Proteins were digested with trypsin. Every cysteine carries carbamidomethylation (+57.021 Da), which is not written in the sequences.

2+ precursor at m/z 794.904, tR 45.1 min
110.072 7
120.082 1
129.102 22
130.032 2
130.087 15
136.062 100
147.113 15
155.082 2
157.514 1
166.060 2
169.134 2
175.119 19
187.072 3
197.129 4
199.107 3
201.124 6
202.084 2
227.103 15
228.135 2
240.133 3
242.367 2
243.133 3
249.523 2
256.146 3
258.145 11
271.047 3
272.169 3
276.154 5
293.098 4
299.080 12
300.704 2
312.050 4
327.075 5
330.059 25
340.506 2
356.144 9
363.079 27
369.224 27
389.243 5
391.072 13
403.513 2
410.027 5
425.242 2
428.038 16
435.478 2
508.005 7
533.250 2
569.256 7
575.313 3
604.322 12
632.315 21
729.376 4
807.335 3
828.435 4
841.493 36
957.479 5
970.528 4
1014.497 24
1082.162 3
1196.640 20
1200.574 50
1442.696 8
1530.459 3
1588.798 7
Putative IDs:
* DRFNVPVADADLEK (fair)
* DRFNVPVADADIEK (speculative)
The I/L forms fit the peaks equally well.
Measured neutral mass: 1587.793 Da
Annotated peaks, assuming the first: 120.082 -> imm F; 129.102 -> y1-H2O; 130.087 -> y1-NH3; 147.113 -> y1; 258.145 -> y2-H2O; 276.154 -> y2; 389.243 -> y3; 533.250 -> b4; 569.256 -> internal PVADAD; 575.313 -> y5; 604.322 -> a5; 632.315 -> b5; 729.376 -> b6; 828.435 -> b7; 957.479 -> y9; 1014.497 -> b9; 1200.574 -> b11; 1442.696 -> b13; 1588.798 -> p